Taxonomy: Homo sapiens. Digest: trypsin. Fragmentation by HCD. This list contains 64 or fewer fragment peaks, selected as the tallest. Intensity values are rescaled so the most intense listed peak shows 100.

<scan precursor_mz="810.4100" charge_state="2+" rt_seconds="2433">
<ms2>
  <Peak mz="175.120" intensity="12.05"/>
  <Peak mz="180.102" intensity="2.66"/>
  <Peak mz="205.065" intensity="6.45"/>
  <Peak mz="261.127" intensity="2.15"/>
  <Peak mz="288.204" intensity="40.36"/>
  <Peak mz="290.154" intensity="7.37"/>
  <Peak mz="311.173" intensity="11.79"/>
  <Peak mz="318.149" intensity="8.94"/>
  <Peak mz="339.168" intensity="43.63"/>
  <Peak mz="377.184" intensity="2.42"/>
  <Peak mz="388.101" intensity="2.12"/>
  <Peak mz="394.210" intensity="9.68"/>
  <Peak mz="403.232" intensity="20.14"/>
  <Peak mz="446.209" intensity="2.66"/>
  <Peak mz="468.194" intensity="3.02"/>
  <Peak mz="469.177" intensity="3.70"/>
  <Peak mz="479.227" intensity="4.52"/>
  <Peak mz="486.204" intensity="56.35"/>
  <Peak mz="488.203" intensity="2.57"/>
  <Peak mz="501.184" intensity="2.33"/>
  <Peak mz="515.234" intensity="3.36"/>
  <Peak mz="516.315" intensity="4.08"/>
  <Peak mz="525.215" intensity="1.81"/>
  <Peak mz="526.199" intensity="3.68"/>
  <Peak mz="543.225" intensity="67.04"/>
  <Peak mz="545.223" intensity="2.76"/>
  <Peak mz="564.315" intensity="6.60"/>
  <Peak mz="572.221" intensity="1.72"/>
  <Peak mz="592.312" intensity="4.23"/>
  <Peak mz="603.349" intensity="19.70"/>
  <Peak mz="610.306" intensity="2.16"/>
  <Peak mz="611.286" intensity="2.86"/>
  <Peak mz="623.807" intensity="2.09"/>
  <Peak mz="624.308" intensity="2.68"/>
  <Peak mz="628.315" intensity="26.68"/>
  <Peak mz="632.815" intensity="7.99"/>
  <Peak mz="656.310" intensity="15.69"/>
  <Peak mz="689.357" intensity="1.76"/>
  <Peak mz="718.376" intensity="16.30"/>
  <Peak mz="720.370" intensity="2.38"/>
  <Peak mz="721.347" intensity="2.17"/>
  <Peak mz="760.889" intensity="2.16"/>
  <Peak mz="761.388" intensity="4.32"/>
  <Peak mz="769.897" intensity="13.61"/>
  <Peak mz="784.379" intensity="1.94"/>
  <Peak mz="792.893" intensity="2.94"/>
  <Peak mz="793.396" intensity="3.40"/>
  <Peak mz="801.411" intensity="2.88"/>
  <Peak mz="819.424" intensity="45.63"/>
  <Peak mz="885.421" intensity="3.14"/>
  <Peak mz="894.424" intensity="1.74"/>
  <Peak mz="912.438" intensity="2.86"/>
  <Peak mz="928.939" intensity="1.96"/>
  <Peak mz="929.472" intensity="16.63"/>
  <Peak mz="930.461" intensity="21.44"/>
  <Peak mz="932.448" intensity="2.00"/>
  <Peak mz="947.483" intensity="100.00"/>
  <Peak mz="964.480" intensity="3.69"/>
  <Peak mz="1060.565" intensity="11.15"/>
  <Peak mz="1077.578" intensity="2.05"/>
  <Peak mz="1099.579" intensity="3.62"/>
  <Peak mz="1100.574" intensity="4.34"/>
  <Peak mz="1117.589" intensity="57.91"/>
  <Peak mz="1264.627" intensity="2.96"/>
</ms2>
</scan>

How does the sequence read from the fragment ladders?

The neutral mass calculated from the precursor m/z 810.4100 and charge 2+ is 1618.805 Da.

y series from the C-terminal end, starting value H2O + H+ (19.018):
y1 175.120: +156.102 = R
y2 288.204: +113.084 = L/I
y3 403.232: +115.028 = D
y4 516.315: +113.083 = L/I
y5 603.349: +87.034 = S
y6 718.376: +115.027 = D
y7 819.424: +101.048 = T
y8 947.483: +128.059 = Q
y9 1060.565: +113.082 = L/I
y10 1117.589: +57.024 = G
y11 1264.627: +147.038 = M(+15.99)
Delta (MH+ - last y): 355.19 = a gap of unknown composition

The steps fix [355.19 Da]M(+15.99)GLQTDSLDLR, where a mass stands for residues that they leave open. I and L are not distinguished.

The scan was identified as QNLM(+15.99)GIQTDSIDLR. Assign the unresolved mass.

355.19 Da is QNL, whose residues add up to 355.186.
Whole peptide: calculated 1618.798 Da, measured 1618.805.

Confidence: secure, 99%
Peak identities: y8 (947.483); b5-NH3 (543.225); y10 (1117.589); b4-NH3 (486.204); y7 (819.424); b3-NH3 (339.168); y2 (288.204); y8-NH3 (930.461); y3 (403.232); y5 (603.349); y8-H2O (929.472); y6 (718.376); b6-NH3 (656.310); y1 (175.120); y9 (1060.565); int LM(+15.99)G (318.149); y11^2 (632.815); int M(+15.99)G (205.065); y10-H2O+i (1100.574); y4 (516.315); y10-H2O (1099.579); b8-NH3 (885.421); y11 (1264.627); parent-H2O^2 (801.411); y11-NH3^2 (624.308); int M(+15.99)GIQ (446.209); int LM(+15.99) (261.127); y11-H2O^2 (623.807); y12^2 (689.357)